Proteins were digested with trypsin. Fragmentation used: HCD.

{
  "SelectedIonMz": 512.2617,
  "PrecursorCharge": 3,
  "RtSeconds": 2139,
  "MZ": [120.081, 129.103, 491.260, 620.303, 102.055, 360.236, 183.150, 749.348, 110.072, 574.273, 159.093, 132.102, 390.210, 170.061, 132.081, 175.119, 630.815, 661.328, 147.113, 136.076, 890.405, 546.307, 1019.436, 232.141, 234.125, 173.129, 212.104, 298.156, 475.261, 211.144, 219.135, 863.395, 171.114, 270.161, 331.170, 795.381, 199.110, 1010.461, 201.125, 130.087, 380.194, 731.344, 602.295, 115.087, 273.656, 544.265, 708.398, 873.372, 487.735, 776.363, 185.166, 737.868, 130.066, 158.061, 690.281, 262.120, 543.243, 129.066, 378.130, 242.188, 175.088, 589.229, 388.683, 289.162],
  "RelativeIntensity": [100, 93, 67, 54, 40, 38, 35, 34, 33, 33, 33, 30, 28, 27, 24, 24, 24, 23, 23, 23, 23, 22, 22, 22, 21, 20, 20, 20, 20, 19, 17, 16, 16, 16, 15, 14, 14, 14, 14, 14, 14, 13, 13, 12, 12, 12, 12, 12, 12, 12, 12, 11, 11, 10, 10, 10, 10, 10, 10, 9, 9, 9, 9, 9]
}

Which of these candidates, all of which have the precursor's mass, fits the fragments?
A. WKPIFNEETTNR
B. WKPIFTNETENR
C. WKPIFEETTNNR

A (WKPIFNEETTNR).

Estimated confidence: 0.99
Ion assignments: imm E (102.055), imm F (120.081), imm W (159.093), y1 (175.119), y2 (289.162), b2-NH3 (298.156), y3 (390.210), y4 (491.260), y5-H2O (602.295), y5 (620.303), y6-H2O (731.344), y6 (749.348), y7 (863.395), y8 (1010.461)